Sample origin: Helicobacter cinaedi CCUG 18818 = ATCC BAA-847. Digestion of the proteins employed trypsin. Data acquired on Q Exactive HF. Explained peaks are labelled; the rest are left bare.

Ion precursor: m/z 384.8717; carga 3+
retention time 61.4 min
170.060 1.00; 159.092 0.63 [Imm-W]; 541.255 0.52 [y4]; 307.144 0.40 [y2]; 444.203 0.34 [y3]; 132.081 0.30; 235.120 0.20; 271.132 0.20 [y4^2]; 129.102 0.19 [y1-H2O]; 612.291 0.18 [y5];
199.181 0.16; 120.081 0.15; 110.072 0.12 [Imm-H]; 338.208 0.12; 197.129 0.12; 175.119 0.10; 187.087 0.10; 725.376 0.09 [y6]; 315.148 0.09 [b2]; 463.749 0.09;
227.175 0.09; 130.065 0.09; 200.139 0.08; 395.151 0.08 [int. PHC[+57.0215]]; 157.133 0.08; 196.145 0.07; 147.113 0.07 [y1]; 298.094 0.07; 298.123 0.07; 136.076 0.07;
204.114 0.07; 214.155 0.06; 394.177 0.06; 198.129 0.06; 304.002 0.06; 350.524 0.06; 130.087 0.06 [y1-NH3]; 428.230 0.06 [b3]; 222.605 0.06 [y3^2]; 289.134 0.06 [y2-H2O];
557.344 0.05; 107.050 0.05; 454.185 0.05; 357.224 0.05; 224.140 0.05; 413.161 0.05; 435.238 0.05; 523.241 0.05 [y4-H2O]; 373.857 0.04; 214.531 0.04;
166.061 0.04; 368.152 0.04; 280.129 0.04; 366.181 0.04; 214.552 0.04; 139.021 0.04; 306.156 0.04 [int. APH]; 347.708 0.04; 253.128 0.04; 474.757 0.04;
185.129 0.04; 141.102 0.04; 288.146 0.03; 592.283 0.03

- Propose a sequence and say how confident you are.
  * WQLLAPHC[+57.0215]K [0.99]

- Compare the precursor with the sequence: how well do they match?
  Compared with the calculated m/z (384.8709), the error amounts to +2.0 ppm.